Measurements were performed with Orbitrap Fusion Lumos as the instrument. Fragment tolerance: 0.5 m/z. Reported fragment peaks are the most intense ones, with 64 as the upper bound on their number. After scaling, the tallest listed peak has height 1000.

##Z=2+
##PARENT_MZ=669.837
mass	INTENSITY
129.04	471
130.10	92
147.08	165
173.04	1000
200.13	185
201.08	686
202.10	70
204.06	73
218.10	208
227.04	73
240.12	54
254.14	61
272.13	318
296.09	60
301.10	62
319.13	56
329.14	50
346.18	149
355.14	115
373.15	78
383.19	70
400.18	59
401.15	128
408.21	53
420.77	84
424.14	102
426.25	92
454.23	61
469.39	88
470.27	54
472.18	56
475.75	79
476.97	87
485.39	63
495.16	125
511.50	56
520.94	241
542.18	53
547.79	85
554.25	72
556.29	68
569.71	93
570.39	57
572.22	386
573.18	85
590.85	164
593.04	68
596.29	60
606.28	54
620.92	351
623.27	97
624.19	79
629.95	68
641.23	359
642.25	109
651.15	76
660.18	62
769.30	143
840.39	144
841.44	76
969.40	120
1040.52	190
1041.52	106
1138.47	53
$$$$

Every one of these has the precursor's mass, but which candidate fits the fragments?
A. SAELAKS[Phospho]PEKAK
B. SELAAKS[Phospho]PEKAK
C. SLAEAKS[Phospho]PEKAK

SLAEAKS[Phospho]PEKAK, option C.

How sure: very high
Peaks accounted for: 129.04 = y1-18 | 147.08 = y1 | 173.04 = a2 | 200.13 = y2-18 | 201.08 = b2 | 218.10 = y2 | 254.14 = b3-18 | 272.13 = b3 | 329.14 = y3-17 | 346.18 = y3 | 373.15 = a4 | 383.19 = b4-18 | 401.15 = b4 | 420.77 = y8-98(2+) | 454.23 = b5-18 | 472.18 = b5 | 485.39 = y9-98(2+) | 520.94 = y10-98(2+) | 547.79 = b11-98(2+) | 554.25 = y5-18 | 569.71 = y10(2+) | 572.22 = y5 | 573.18 = y5+i | 620.92 = prec-98(2+) | 641.23 = y6-98 | 642.25 = y6-98+i | 769.30 = y7-98 | 840.39 = y8-98 | 841.44 = y8-98+i | 969.40 = y9-98 | 1040.52 = y10-98 | 1041.52 = y10-98+i | 1138.47 = y10